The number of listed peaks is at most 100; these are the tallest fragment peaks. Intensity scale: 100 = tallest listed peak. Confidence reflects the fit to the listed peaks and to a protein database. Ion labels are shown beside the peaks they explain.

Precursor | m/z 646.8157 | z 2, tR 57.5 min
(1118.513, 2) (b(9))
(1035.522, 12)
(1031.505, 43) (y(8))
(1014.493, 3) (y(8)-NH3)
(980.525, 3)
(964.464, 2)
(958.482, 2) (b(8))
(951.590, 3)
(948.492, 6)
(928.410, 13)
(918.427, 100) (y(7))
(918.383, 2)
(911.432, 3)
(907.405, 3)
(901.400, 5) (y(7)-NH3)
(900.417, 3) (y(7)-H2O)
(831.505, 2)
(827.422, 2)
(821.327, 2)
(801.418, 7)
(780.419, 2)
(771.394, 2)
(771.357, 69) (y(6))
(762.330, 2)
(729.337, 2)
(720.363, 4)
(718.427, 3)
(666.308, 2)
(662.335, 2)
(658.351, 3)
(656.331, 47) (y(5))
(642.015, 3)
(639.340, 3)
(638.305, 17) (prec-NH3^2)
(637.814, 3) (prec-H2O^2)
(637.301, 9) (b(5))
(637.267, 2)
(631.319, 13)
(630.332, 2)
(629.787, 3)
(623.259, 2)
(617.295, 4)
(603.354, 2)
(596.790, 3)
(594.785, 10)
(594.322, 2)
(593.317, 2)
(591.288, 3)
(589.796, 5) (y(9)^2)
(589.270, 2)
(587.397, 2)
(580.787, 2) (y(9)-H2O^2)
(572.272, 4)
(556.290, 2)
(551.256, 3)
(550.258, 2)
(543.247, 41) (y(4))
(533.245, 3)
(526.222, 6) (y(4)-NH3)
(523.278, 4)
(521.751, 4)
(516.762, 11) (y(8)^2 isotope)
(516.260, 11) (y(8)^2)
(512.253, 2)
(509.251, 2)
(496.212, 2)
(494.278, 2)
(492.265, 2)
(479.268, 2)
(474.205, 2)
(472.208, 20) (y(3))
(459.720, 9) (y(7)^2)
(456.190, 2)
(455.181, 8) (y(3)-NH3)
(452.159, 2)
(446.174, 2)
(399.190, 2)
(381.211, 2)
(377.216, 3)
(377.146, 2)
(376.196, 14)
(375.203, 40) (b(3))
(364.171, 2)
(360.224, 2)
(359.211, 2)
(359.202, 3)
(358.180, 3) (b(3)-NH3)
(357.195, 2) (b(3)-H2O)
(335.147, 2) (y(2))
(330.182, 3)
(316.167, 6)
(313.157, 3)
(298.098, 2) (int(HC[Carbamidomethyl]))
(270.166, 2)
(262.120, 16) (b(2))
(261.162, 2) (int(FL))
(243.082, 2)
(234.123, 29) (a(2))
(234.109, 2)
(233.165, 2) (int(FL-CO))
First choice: NFLFDIAHC[Carbamidomethyl]R
Assignment confidence: high, 99%
PTMs: carbamidomethylation on C9
Share of listed intensity explained: 69%
Bonds covered: 9 of 9
Observed mass: 1291.617 Da
Residues whose order the peaks leave open: none

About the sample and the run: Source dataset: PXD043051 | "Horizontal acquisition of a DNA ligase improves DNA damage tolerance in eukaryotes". Organism(s): Adineta vaga. The sample: material: whole animal soluble protein extract. Digestion was done with trypsin. The peptides were measured on timsTOF Pro.